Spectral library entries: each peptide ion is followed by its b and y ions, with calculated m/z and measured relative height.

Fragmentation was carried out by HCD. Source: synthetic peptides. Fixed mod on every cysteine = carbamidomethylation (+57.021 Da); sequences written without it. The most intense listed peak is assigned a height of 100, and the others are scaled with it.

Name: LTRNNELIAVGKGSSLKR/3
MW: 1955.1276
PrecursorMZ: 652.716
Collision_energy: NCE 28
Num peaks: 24
175.119 38 y1
186.124 25 b3^2+
364.688 16 b6^2+
388.243 19 y7^2+
416.754 32 y8^2+
421.230 19 b7^2+
466.288 26 y9^2+
477.772 15 b8^2+
501.806 22 y10^2+
513.291 22 b9^2+
590.362 10 y5
647.383 100 y6
683.894 7 b13^2+
728.369 29 b6
775.478 14 y7
832.500 85 y8
841.453 53 b7
891.515 20 b17^2+
931.568 28 y9
954.537 25 b8
1002.605 35 y10
1025.574 50 b9
1124.642 22 b10
1181.664 15 b11

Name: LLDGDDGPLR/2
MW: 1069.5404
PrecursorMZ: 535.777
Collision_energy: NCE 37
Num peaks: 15
175.119 12 y1
227.175 19 b2
288.203 1 y2
342.202 3 b3
365.180 1 y7^2+
385.256 4 y3
399.224 1 b4
442.277 100 y4
479.235 1 y9^2+
514.251 1 b5
557.304 32 y5
672.331 5 y6
729.353 40 y7
844.380 83 y8
957.464 15 y9

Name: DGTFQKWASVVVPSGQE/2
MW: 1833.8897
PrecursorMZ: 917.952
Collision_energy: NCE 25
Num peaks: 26
148.060 1 y1
274.103 1 b3
276.119 2 y2
333.140 3 y3
420.173 2 y4
421.172 1 b4
517.225 100 y5
549.230 1 b5
560.775 1 b10^2+
610.309 2 b11^2+
616.294 20 y6
677.325 2 b6
715.362 3 y7
814.430 1 y8
844.426 1 b16^2+
863.405 4 b7
901.463 2 y9
934.442 6 b8
972.500 1 y10
1021.474 2 b9
1120.542 6 b10
1219.611 10 b11
1286.674 1 y12
1318.679 27 b12
1502.764 1 b14
1559.785 1 b15

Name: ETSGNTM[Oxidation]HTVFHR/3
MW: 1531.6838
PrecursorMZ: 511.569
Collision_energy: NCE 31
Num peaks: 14
175.119 29 y1
231.098 3 b2
312.178 12 y2
398.714 16 y6^2+
459.246 42 y3
472.232 19 y7^2+
522.756 41 y8^2+
558.315 21 y4
579.777 37 y9^2+
608.288 64 y10^2+
651.804 100 y11^2+
659.362 15 y5
702.328 5 y12^2+
796.421 26 y6

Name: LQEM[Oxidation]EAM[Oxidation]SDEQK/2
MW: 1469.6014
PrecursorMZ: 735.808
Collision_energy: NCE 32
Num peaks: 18
147.113 24 y1
242.150 100 b2
275.171 18 y2
371.193 32 b3
404.214 20 y3
518.228 8 b4
519.241 16 y4
550.715 6 y9^2+
606.273 49 y5
615.237 7 y10^2+
647.271 13 b5
679.266 10 y11^2+
753.308 36 y6
824.345 43 y7
953.388 38 y8
1067.402 4 b9
1100.423 26 y9
1229.466 68 y10

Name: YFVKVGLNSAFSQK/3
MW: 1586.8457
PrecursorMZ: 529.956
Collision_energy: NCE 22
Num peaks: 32
147.113 1 y1
255.140 1 y4^2+
275.171 1 y2
290.658 1 y5^2+
311.139 20 b2
334.174 1 y6^2+
362.203 3 y3
391.196 2 y7^2+
404.242 1 b7^2+
410.207 2 b3
447.738 1 y8^2+
461.263 3 b8^2+
504.779 4 b9^2+
509.272 13 y4
525.783 1 y10^2+
540.298 1 b10^2+
580.309 7 y5
589.830 12 y11^2+
613.832 1 b11^2+
637.371 1 b5
639.364 100 y12^2+
667.341 8 y6
694.392 1 b6
712.898 27 y13^2+
781.384 3 y7
807.476 3 b7
894.468 1 y8
921.519 1 b8
951.489 2 y9
1008.551 1 b9
1050.558 3 y10
1079.588 1 b10

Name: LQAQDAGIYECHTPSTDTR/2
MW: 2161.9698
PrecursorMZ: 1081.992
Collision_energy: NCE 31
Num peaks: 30
175.119 9 y1
242.150 32 b2
276.167 88 y2
313.187 13 b3
391.194 5 y3
441.246 3 b4
492.241 4 y4
556.273 11 b5
579.273 5 y5
676.326 100 y6
768.841 3 y13^2+
777.374 28 y7
797.415 5 b8
804.360 10 y14^2+
861.873 4 y15^2+
914.433 15 y8
925.902 3 y16^2+
961.421 14 y17^2+
1025.450 3 y18^2+
1074.463 24 y9
1203.506 19 y10
1366.569 39 y11
1386.611 7 b12
1479.653 5 y12
1487.658 14 b13
1536.675 20 y13
1607.712 12 y14
1722.739 8 y15
1887.818 4 b17
1921.834 5 y17

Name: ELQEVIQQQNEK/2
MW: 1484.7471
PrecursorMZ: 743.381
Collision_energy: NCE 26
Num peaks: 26
147.113 6 y1
243.134 8 b2
276.155 5 y2
371.193 18 b3
387.691 1 y6^2+
390.198 18 y3
444.233 3 y7^2+
493.767 2 y8^2+
500.235 30 b4
518.257 18 y4
558.288 1 y9^2+
599.304 31 b5
622.318 18 y10^2+
646.315 34 y5
678.859 2 y11^2+
712.388 11 b6
774.374 69 y6
840.446 4 b7
887.458 100 y7
968.505 3 b8
986.527 39 y8
1096.563 2 b9
1115.569 38 y9
1210.606 1 b10
1243.628 9 y10
1339.649 1 b11

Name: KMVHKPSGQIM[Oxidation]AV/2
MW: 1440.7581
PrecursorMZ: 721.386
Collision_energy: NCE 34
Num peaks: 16
118.086 9 y1
189.123 19 y2
336.159 46 y3
359.211 23 b3
496.270 100 b4
497.269 38 b9^2+
553.811 50 b10^2+
624.365 88 b5
627.328 46 b11^2+
662.847 39 b12^2+
818.408 39 y8
865.471 13 b8
946.503 13 y9
993.530 37 b9
1083.562 13 y10
1106.614 39 b10

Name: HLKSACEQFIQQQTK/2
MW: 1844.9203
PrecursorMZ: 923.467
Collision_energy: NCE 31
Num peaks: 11
251.150 100 b2
504.278 12 y4
632.336 33 y5
745.420 30 y6
798.396 73 y13^2+
854.938 14 y14^2+
1214.599 15 b10
1309.620 11 y10
1380.658 16 y11
1467.690 47 y12
1595.785 37 y13

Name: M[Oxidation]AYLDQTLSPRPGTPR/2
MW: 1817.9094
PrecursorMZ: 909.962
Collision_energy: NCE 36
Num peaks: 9
175.119 28 y1
219.080 8 b2
272.172 8 y2
382.143 10 b3
527.294 29 y5
605.339 100 y11^2+
780.448 7 y7
836.444 22 y15^2+
867.480 7 y8

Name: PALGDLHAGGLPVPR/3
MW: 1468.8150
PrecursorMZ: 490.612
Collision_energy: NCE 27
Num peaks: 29
169.097 45 b2
175.119 5 y1
186.124 2 y3^2+
234.650 7 y4^2+
272.172 8 y2
282.181 10 b3
339.203 4 b4
352.690 40 b7^2+
371.240 2 y3
388.208 15 b8^2+
416.719 6 b9^2+
445.230 12 b10^2+
452.262 21 y9^2+
454.230 24 b5
468.293 45 y4
501.772 14 b11^2+
508.804 41 y10^2+
566.317 8 y11^2+
567.314 10 b6
581.377 3 y5
594.828 38 y12^2+
638.398 6 y6
651.370 100 y13^2+
686.888 90 y14^2+
695.420 43 y7
766.457 46 y8
889.453 2 b10
903.516 5 y9
1188.648 2 y12